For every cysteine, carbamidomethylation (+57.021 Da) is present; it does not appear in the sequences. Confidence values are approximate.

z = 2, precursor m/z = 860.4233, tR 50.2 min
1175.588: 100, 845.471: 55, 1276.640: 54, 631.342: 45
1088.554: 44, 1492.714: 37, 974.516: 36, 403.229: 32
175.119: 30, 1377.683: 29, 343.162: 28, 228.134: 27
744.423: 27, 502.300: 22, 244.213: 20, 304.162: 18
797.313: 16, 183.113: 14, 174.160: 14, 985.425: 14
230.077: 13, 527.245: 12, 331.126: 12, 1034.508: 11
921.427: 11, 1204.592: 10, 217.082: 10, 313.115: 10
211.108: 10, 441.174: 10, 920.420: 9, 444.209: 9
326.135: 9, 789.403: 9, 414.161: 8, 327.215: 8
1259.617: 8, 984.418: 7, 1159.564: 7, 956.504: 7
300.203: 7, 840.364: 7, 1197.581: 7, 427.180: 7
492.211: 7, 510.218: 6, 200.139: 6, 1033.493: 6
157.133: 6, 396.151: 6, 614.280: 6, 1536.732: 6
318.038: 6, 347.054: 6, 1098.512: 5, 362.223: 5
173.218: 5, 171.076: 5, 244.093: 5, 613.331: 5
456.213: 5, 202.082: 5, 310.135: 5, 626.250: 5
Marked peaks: y1 175.119; y2 304.162; y3 403.229; y4 502.300; y5 631.342; y6 744.423; y7 845.471; y8 974.516; y9 1088.554; y10 1175.588; y11 1276.640; y12 1377.683; y13 1492.714; b2 228.134; b3 343.162; b4 444.209; y5-H2O 613.331; y8-H2O 956.504; y11-NH3 1259.617; b2-NH3 211.108; b3-NH3 326.135; b4-NH3 427.180; b5-H2O 527.245; b6-H2O 614.280; a2 200.139; int(SN) 202.082; int(DT) 217.082; int(ND) 230.077; int(NE) 244.093; int(NDT-H2O) 313.115; int(NDT) 331.126
Interpretation: LNDTTSNETIEVVER
Assignment confidence: 0.99
Modifications: none; Elemental formula: C70H118N20O30; Theoretical neutral mass: 1718.8323 Da; Bond coverage: 13 of 14; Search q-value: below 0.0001; From protein: Uncharacterized protein (EHI_064620, C4M0C8); Location: 178-192; Neutral mass: 1718.832 Da; Order taken from the database: L1-N2

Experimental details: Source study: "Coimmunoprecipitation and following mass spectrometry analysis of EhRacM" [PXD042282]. Material from Entamoeba histolytica HM-1:IMSS was analysed. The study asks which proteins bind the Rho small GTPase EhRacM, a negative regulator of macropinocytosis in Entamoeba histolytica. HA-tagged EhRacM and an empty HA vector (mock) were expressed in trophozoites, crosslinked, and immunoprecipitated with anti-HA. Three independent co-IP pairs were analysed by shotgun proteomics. Sample details: strain: HM-1:IMSS; material: trophozoites; genotype: HA-EhRacM overexpression; treatment: DSP crosslinking; medium: BIS medium; extract: anti-HA co-immunoprecipitation eluate. enzyme=trypsin. What were the spectra measured on? Orbitrap Fusion Lumos.